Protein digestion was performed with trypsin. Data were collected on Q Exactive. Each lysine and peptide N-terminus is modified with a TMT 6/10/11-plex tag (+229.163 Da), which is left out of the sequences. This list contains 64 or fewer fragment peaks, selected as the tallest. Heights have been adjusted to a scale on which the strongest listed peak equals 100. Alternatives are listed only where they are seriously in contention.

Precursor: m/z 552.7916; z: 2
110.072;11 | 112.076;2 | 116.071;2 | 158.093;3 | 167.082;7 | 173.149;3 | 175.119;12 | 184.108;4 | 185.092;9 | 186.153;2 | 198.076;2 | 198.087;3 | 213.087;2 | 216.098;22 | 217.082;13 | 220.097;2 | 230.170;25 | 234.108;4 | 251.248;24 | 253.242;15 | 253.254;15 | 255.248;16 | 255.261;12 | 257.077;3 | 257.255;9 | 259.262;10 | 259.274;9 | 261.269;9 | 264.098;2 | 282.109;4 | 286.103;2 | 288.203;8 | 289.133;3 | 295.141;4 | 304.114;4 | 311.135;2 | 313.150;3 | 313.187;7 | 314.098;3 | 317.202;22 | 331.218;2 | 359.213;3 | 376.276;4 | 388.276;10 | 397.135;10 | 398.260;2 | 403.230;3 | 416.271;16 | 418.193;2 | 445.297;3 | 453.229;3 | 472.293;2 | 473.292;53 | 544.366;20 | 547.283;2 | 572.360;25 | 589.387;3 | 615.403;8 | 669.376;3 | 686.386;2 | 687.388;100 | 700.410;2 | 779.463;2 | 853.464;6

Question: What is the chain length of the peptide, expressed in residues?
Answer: Residue count: 9.

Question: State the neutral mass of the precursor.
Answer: That works out to 1103.569 Da: (m/z − 1.00728) × 2.

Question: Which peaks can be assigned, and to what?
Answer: 234.108 is y2+, 418.193 is y4+, 317.202 is b1+, 416.271 is b2+, 473.292 is b3+, 572.360 is b4+, 687.388 is b5+, 216.098 is y2-H2O+, 217.082 is y2-NH3+, 304.114 is y3-NH3+, 398.260 is b2-H2O+, 669.376 is b5-H2O+, 853.464 is b7-H2O+, 388.276 is a2+, 445.297 is a3+, 544.366 is a4+, 167.082 is int PS-H2O, 185.092 is int PS, 213.087 is int DP, 295.141 is int PSQ-H2O, 313.150 is int PSQ, 230.170 is tag ion

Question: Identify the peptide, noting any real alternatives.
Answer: SVGVDPSQS
Probability correct: 99%
Other candidates: nothing close

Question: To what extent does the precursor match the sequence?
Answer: The deviation from the calculated m/z of 552.7904 is +2.3 ppm.

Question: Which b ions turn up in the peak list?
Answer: b1, b2, b3, b4 and b5.